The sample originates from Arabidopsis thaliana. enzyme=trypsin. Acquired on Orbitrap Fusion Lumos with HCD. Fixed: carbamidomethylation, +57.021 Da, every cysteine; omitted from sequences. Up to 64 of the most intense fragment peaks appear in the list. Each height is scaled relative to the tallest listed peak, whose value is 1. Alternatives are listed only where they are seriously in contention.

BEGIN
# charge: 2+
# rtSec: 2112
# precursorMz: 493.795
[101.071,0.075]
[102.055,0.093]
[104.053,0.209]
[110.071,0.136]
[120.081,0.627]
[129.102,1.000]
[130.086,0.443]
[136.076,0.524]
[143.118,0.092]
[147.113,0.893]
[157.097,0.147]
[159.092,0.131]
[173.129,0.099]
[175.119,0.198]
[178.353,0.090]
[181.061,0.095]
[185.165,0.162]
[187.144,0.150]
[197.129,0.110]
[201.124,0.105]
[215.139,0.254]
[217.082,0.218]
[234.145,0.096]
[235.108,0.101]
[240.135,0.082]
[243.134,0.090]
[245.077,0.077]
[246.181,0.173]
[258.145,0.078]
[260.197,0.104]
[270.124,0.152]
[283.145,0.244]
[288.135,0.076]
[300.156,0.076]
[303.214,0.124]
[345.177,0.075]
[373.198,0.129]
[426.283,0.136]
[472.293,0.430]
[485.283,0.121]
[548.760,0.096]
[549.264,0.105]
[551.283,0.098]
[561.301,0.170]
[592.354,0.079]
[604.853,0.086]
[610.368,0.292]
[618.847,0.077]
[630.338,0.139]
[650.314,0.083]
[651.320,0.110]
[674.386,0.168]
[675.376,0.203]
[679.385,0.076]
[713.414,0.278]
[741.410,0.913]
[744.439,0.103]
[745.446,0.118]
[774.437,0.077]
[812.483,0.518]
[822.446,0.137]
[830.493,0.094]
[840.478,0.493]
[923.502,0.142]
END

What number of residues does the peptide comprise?
A total of 8 residues.

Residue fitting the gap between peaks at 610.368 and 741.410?
Observed difference: 131.042. Matching residue: methionine (M). Residue mass: 131.040.

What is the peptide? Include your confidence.
* (carb)-LLRPSMVK (90%)

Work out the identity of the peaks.
y1 147.113; y2 246.181; y5 561.301; y7 830.493; b1 157.097; b3 426.283; b5 610.368; b6 741.410; b7 840.478; y1-NH3 130.086; y7-H2O 812.483; b5-H2O 592.354; a1 129.102; a6 713.414; precursor-NH3^2 485.283; M immonium 104.053